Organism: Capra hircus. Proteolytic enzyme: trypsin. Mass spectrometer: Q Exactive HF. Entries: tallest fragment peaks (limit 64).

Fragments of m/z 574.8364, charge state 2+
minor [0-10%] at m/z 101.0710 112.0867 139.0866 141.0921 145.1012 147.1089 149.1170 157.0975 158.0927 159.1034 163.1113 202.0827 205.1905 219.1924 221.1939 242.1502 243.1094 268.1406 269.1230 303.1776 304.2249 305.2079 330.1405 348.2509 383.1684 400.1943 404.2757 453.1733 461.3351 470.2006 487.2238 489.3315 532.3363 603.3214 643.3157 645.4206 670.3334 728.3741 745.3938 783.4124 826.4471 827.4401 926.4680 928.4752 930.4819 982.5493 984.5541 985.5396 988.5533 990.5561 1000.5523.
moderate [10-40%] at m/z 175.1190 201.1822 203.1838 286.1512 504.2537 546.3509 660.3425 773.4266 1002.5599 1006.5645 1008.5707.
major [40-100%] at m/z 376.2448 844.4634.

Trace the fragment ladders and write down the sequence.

The precursor is at m/z 574.8364, its charge is 2+, and its neutral mass is 1147.658 Da.

y ions: C-terminus first, starting mass water plus a proton (19.018):
y1 175.1190: +156.1012 = R
y2 303.1776: +128.0586 = Q
y4 504.2537: +201.0761 = a gap that may be N + S (this step gives no order)
y5 603.3214: +99.0677 = V
y6 660.3425: +57.0211 = G
y7 773.4266: +113.0841 = L/I
Between the last y ion and the whole peptide (MH+): 375.24 = A with the terminal +304.21

Starting from a proton (1.007), the b series reads from the N-terminus:
b2 489.3315: +488.3242 = a gap that may be A + L/I, after taking off the terminal +304.21 (this step gives no order)
b3 546.3509: +57.0194 = G
b4 645.4206: +99.0697 = V

That gives (itraq8)-ALGV[201.0761]QR; these steps do not settle the rest. Each L may be isoleucine.

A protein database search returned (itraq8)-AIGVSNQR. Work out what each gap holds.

SN weighs 201.075, for the gap of 201.0761.
Whole peptide: calculated 1147.662 Da, measured 1147.658.

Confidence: 0.99
Peaks accounted for: 175.1190 y1 | 303.1776 y2 | 504.2537 y4 | 603.3214 y5 | 660.3425 y6 | 773.4266 y7 | 489.3315 b2 | 546.3509 b3 | 645.4206 b4 | 158.0927 y1-NH3 | 286.1512 y2-NH3 | 400.1943 y3-NH3 | 487.2238 y4-NH3 | 643.3157 y6-NH3 | 348.2509 a1 | 461.3351 a2 | 330.1405 int SNQ | 101.0710 imm. Q | 112.0867 imm. R-NH3